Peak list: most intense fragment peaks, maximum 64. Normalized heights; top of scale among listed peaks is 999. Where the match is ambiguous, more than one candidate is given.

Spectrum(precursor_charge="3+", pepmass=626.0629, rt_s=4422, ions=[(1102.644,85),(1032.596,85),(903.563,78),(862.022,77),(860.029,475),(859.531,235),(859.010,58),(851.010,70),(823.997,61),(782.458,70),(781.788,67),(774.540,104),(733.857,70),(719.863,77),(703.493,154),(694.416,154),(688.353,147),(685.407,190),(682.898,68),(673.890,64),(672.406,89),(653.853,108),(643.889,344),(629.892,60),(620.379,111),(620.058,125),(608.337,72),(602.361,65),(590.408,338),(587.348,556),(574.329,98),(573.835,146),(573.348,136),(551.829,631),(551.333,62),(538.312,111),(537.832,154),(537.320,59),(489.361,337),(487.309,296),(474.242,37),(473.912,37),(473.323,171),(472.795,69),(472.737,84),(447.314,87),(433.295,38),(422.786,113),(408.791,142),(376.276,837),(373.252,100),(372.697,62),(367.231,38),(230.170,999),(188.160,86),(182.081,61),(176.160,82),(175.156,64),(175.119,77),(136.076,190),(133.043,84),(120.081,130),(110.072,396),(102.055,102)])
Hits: {"[TMT6plex]-GK[TMT6plex]TVEEALTIK[TMT6plex]": "near certain, 99%"}
Modified residues: a TMT 6/10/11-plex tag on the N-terminus, a TMT 6/10/11-plex tag on K2 and a TMT 6/10/11-plex tag on K11; Molecular formula: C76[13C]12H153N16[15N]3O24; Precursor error: +1.0 ppm; Explained intensity: 54%; Protein's organism: Mus musculus; Stretches of unproven order: G1-T3
Explained peaks:
- immonium E, 102.055
- intact tag, 230.170
- b3^2, 373.252
- y1, 376.276
- b4^2, 422.786
- b5^2, 487.309
- y2, 489.361
- b6^2, 551.829
- b7^2, 587.348
- y3, 590.408
- precursor-18^3, 620.058
- precursor-17^3, 620.379
- b8^2, 643.889
- b9-18^2, 685.407
- b9^2, 694.416
- y4, 703.493
- y6, 903.563
- b6, 1102.644

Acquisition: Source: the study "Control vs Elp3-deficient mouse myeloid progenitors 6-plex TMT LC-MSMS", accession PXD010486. The sample originates from Mus musculus. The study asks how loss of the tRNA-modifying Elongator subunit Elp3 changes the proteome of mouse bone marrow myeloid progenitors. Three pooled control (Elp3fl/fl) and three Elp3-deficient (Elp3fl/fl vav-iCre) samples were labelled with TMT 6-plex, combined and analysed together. Sample conditions: material: bone marrow myeloid progenitor cells (Lineage- Sca1- Kit+); genotypes mixed: control (Elp3 floxed) and Elp3-deficient (Elp3 floxed vav-iCre), 3 each. The proteins were cleaved with trypsin. Data acquired on Q Exactive.